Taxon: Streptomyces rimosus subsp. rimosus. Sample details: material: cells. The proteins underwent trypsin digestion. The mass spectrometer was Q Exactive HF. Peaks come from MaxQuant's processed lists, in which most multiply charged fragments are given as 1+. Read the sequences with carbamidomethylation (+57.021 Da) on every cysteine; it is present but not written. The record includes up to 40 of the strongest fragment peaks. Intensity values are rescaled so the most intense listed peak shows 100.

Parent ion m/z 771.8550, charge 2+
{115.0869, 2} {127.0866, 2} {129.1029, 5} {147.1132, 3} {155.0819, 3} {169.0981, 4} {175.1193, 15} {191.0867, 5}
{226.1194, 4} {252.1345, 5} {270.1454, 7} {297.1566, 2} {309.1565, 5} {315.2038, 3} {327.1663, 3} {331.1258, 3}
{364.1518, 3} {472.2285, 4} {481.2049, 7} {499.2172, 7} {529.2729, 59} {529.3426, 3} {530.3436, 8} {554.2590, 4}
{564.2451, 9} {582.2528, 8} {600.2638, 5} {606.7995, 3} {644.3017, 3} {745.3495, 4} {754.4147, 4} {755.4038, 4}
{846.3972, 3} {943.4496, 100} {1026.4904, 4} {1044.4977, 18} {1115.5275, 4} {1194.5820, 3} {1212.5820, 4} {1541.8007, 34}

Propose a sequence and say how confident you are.
TGDGPATPTTDPAADR (confident)

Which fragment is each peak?
943.4496 = y9, 529.2729 = y5, 1044.4977 = y10, 175.1193 = y1, 582.2528 = b7-H2O, 270.1454 = PAT internal, 481.2049 = b6-H2O, 499.2172 = b6, 600.2638 = b7, 252.1345 = PAT-H2O internal, 1212.5820 = y12, 226.1194 = GPA internal, 472.2285 = y9(2+), 745.3495 = y7, 169.0981 = PA internal, 1115.5275 = y11, 1026.4904 = y10-H2O, 327.1663 = GPAT internal, 846.3972 = y8, 1194.5820 = y12-H2O, 331.1258 = b4, 155.0819 = GP internal, 644.3017 = y6, 606.7995 = y12(2+), 127.0866 = GP-CO internal

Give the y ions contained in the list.
y1, y5, y6, y7, y8, y9, y10, y11 and y12.

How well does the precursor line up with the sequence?
The theoretical m/z is 771.8552, which gives an error of -0.2 ppm.

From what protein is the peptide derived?
Hemerythrin HHE cation binding domain protein (SRIMR7_27820, A0ABY3ZBY9), residues 7 to 22.